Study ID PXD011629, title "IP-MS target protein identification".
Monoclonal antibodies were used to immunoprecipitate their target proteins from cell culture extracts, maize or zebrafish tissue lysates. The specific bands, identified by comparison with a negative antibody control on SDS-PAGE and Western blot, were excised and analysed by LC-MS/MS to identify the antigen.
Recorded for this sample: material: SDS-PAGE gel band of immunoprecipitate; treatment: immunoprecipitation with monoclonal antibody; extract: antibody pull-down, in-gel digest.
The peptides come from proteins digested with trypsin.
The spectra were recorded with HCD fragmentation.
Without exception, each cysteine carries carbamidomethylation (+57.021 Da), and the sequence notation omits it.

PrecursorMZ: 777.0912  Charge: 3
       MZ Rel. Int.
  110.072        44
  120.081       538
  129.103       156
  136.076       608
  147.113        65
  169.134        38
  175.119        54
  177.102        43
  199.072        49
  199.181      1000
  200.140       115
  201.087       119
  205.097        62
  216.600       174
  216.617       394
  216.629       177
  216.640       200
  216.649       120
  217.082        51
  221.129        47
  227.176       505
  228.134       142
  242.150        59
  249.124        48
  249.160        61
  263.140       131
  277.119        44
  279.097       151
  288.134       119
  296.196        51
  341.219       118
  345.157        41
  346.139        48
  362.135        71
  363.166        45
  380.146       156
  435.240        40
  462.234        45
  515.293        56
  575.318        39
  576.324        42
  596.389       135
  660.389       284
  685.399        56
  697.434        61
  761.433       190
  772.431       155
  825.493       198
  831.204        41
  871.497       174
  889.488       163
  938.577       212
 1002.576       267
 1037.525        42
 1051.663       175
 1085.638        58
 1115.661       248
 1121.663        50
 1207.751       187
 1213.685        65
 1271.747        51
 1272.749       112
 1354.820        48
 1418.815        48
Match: LLYDTFSAFGVILQTPKIM[Oxidation]R - 0.99
Modifications: oxidation on M19
Elemental formula: C109H173N25O29S
Neutral mass: 2328.252 Da
Fragment ions:
199.181  a2
136.076  Y immonium
120.081  F immonium
227.176  b2
660.389  y5
1002.576  y8
1115.661  y9
938.577  y8-64
825.493  y7-64
761.433  y6
1207.751  y11-64
1051.663  y9-64
889.488  y7
380.146  int YDT
279.097  int YD
596.389  y5-64
362.135  int YDT-18
205.097  int FG
697.434  y6-64
242.150  int LQ
175.119  y1
217.082  int DT
1271.747  y11
199.072  int DT-18
1418.815  y12
1354.820  y12-64
249.124  int TF
221.129  int TF-28
363.166  int SAFG
177.102  int FG-28
435.240  y3